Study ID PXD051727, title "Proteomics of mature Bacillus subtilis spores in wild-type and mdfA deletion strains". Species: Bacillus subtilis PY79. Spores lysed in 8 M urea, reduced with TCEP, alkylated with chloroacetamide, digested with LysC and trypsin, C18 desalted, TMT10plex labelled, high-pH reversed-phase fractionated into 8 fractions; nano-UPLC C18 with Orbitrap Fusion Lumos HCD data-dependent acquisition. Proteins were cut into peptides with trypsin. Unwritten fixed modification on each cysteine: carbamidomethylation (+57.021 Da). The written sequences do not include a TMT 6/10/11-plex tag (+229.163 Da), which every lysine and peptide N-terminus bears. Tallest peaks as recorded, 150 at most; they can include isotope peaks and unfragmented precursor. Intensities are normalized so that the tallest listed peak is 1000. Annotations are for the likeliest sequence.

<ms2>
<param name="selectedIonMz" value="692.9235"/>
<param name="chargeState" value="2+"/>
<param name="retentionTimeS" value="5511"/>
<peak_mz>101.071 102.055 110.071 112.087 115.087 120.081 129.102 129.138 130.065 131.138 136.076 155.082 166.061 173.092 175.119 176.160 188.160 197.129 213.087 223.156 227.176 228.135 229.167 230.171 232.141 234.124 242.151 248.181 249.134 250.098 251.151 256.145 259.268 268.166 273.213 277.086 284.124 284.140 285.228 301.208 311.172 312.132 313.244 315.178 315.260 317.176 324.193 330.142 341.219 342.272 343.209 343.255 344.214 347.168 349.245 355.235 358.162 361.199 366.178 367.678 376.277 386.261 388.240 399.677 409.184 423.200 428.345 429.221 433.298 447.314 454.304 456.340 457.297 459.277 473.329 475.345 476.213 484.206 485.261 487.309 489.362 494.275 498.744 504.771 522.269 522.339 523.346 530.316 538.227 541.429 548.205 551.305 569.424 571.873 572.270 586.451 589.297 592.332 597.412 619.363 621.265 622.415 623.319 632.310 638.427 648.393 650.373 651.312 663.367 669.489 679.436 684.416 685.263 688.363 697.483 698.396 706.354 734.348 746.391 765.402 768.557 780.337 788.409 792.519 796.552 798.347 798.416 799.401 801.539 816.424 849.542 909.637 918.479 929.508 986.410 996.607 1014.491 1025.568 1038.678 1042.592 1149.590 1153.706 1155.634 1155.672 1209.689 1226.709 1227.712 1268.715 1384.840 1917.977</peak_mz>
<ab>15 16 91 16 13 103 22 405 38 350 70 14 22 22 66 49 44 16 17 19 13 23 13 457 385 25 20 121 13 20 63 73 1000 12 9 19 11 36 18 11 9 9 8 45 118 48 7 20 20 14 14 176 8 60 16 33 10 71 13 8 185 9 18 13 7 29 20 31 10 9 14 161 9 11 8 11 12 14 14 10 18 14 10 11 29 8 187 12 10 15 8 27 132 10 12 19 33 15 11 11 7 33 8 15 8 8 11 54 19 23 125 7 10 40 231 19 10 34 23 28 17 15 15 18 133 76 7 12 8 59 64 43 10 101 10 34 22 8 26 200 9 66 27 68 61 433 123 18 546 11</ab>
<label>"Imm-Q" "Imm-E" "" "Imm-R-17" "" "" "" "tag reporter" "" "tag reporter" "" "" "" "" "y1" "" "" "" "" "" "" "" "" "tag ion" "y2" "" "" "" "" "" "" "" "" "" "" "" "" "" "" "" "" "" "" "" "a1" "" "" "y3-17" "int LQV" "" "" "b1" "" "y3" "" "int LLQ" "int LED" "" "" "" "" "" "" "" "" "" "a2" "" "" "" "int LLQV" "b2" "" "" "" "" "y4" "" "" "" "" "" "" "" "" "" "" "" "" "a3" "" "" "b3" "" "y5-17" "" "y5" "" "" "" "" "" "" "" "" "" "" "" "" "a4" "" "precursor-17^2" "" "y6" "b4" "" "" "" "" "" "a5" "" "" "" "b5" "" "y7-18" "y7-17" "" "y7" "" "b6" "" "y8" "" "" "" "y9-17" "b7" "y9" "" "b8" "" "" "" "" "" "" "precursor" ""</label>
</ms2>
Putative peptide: ILLQVLEDGR (prob. 99%)
Modified residues: only the fixed ones | Chemical formula: C59[13C]4H110N15[15N]O18 | Calculated mass: 1383.8289 Da | Precursor mass error: +2.6 ppm | Explained intensity: 47% | Protein's organism: Bacillus subtilis | Precursor neutral mass: 1383.832 Da | Termini: one end was not made by the enzyme | Stretches of unproven order: none